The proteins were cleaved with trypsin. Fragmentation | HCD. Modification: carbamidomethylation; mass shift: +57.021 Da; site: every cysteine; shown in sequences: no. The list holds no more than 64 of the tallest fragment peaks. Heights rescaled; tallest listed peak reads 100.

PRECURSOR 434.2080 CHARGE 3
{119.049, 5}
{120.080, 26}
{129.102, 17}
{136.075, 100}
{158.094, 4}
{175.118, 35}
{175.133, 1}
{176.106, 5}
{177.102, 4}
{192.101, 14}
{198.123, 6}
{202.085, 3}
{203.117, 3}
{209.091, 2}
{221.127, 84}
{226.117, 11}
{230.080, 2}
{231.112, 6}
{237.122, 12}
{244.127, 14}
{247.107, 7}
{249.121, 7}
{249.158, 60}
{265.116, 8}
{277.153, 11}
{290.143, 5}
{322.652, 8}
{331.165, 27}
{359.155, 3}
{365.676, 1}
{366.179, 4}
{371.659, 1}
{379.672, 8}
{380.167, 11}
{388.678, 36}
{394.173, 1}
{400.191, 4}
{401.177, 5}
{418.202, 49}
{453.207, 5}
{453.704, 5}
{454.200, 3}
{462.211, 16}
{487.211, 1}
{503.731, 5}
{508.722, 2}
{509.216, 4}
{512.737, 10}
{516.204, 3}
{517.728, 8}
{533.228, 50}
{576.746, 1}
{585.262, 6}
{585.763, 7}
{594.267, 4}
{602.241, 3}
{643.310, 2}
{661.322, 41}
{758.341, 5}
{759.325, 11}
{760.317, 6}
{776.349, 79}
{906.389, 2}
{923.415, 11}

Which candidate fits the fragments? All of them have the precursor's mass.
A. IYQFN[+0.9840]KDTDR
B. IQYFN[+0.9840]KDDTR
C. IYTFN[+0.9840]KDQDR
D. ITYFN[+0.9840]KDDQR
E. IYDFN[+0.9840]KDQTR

(C)

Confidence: 0.99
Interpreted peaks:
- 120.080: imm(F)
- 136.075: imm(Y)
- 158.094: y(1)-NH3
- 175.118: y(1)
- 221.127: int. TF-CO
- 231.112: int. TF-H2O
- 237.122: int. YT-CO
- 244.127: int. N[+0.9840]K
- 247.107: int. YT-H2O
- 249.121: int. TF
- 249.158: a(2)
- 265.116: int. YT
- 277.153: b(2)
- 290.143: y(2)
- 322.652: y(5)-NH3 2+
- 331.165: y(5) 2+
- 359.155: int. N[+0.9840]KD
- 379.672: y(6)-H2O 2+
- 380.167: y(6)-NH3 2+
- 388.678: y(6) 2+
- 400.191: y(3)-H2O
- 401.177: y(3)-NH3
- 418.202: y(3)
- 453.207: y(7)-H2O 2+
- 453.704: y(7)-H2O 2+ iso1
- 462.211: y(7) 2+
- 487.211: int. N[+0.9840]KDQ
- 503.731: y(8)-H2O 2+
- 512.737: y(8) 2+
- 516.204: y(4)-NH3
- 533.228: y(4)
- 585.262: y(9)-H2O 2+
- 585.763: y(9)-H2O 2+ iso1
- 594.267: y(9) 2+
- 643.310: y(5)-H2O
- 661.322: y(5)
- 758.341: y(6)-H2O
- 759.325: y(6)-NH3
- 776.349: y(6)
- 906.389: y(7)-NH3
- 923.415: y(7)